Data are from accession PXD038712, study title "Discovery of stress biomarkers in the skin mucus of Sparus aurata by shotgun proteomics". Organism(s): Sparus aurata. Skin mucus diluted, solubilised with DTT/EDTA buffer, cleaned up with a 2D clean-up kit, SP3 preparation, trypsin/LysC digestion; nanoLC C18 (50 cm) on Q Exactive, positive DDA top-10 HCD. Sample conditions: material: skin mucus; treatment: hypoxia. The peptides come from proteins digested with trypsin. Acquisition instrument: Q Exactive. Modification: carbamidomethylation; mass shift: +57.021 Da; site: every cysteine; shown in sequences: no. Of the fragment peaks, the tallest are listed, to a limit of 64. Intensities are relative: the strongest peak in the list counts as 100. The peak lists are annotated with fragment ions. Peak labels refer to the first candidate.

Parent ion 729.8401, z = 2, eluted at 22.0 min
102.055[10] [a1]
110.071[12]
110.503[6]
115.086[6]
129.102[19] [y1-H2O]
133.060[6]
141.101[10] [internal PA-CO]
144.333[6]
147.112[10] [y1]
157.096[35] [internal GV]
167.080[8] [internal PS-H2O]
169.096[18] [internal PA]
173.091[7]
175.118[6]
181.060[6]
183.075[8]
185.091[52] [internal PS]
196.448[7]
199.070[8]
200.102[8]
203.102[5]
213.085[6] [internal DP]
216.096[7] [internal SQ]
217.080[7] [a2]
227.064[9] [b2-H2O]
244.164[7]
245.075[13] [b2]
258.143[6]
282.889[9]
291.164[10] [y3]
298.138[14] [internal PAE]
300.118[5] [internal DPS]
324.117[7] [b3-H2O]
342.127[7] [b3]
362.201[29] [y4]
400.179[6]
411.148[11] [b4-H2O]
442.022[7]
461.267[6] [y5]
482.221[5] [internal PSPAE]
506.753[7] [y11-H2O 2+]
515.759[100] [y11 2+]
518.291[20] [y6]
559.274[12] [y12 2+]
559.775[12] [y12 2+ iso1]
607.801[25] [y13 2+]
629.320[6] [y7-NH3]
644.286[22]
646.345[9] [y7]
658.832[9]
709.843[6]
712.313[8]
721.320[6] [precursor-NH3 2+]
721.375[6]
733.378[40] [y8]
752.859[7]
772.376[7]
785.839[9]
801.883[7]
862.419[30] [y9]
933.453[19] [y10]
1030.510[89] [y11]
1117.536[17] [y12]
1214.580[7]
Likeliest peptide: EDPSPAESQGVAGSK, probability 99%
Modifications: none | Bonds covered: 12 of 14 | Protein match: Filamin binding LIM protein 1 (FBLIM1, A0A671YM98) | Protein positions: 65-79 | Taxon: Sparus aurata